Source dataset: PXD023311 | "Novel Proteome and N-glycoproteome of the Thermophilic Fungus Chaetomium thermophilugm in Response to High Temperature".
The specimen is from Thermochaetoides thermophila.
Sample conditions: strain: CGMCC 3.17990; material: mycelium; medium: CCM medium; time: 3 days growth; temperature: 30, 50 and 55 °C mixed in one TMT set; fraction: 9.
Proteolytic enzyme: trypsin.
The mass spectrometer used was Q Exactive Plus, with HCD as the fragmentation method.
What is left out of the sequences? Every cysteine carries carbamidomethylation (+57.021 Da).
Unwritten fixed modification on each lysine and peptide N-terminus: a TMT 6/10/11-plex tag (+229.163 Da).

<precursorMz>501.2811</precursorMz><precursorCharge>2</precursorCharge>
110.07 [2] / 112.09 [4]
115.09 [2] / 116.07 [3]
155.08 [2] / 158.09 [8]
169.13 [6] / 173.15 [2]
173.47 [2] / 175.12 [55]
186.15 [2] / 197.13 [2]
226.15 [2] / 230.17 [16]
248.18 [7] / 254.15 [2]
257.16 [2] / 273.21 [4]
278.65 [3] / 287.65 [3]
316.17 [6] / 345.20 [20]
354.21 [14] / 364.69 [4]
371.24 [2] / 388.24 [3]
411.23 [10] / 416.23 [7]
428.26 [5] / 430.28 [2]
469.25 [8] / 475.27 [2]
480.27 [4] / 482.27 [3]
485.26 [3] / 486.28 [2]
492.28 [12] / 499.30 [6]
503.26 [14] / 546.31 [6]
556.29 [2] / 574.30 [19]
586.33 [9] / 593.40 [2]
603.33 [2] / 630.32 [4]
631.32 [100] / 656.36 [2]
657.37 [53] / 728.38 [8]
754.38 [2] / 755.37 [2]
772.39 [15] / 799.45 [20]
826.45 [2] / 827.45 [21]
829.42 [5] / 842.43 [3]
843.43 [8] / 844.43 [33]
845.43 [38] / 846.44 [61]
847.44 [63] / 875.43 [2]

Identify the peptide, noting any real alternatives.
1) DASAGPVR	high

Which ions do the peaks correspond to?
631.32  b5
175.12  y1
657.37  y7
827.45  b7
799.45  a7
345.20  b1
574.30  b4
230.17  cleaved tag
503.26  b3
354.21  y3-NH3
492.28  prec-H2O^2
411.23  y4-NH3
586.33  y6
728.38  b6
158.09  y1-NH3
416.23  b2
169.13  int. PV-CO
546.31  a4
499.30  y5
428.26  y4
112.09  immonium R-NH3
388.24  a2
485.26  b3-H2O
482.27  y5-NH3
556.29  b4-H2O
603.33  a5
197.13  int. PV
155.08  int. GP
257.16  y2-NH3
371.24  y3
475.27  a3
254.15  int. GPV

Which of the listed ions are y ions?
y1, y3, y4, y5, y6 and y7.

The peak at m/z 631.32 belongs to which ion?
The signal at m/z 631.32 corresponds to b5, namely the first 5 residues (DASAG), charge 1+.

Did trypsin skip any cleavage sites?
Missed sites: 0.